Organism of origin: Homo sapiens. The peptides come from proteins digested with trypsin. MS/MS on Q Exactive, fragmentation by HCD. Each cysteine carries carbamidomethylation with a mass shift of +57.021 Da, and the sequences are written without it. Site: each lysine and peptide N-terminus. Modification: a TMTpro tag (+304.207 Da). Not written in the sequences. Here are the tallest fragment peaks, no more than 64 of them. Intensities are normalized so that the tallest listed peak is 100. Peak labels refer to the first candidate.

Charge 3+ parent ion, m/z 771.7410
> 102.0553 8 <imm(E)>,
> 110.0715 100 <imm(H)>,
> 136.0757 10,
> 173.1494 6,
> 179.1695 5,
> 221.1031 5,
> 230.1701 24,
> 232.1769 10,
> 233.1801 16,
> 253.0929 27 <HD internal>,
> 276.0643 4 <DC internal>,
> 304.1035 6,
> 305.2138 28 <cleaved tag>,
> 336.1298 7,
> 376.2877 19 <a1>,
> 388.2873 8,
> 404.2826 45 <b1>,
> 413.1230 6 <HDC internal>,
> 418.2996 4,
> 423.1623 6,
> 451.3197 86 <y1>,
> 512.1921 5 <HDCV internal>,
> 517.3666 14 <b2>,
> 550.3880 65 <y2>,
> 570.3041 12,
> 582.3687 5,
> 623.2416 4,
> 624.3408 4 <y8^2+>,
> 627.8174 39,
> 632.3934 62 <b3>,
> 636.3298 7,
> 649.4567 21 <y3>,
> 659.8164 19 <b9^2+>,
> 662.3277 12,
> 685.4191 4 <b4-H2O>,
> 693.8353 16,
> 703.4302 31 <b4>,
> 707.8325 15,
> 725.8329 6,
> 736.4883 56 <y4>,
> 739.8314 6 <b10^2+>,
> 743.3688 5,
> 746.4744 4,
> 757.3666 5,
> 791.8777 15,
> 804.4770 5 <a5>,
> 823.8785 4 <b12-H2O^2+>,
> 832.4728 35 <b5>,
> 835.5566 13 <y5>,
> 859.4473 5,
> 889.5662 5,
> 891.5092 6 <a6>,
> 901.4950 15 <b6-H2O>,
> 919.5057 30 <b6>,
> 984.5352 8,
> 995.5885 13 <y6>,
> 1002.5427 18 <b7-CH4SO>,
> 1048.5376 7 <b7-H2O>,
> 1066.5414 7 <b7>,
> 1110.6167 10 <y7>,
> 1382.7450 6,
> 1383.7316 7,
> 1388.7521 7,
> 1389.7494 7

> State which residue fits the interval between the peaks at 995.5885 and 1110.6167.
Observed difference: 115.0282. Matching residue: aspartate (D). Residue mass: 115.0269.

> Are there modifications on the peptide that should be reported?
Yes. To be listed: oxidation on M7.

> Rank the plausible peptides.
VLDAESM(ox)HDCVSVVK - very high

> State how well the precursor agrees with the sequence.
Referenced to the computed m/z of 771.7407, the error is +0.4 ppm.